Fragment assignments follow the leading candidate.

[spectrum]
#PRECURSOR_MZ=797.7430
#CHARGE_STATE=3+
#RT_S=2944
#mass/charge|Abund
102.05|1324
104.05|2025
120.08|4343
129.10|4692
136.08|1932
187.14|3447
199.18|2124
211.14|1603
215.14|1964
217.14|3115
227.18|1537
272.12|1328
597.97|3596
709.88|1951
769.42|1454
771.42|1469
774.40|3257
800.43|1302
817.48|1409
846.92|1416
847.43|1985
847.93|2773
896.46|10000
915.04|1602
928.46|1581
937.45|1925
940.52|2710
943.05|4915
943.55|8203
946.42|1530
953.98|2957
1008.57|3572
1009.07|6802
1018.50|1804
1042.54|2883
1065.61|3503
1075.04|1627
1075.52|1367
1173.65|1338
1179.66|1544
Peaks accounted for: 102.05 is immonium E, 104.05 is immonium M, 120.08 is immonium F, 129.10 is y1-H2O+, 215.14 is a2+, 709.88 is y13++, 774.40 is y14++, 847.93 is y15++, 896.46 is y16++, 953.98 is y17++, 1018.50 is y18++, 1075.04 is y19++, 1173.65 is y11+
Best candidate: IELEDPFENMGAQLVREVSSK
Probability correct: 0.90
Alternatives: none close
Modified residues: none | Chemical formula: C103H167N27O36S | Error: +11.9 ppm | Bonds covered: 8 of 20 | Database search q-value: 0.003 | Protein: Chaperonin GroEL (groEL, B2UKV8) | Position in protein: 59-79 | Cleavage: one end was not made by the enzyme

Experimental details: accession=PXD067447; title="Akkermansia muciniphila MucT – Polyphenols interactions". organism=Akkermansia muciniphila ATCC BAA-835. Protease for the digest: trypsin. Spectra from Orbitrap Exploris 480, fragmentation method HCD.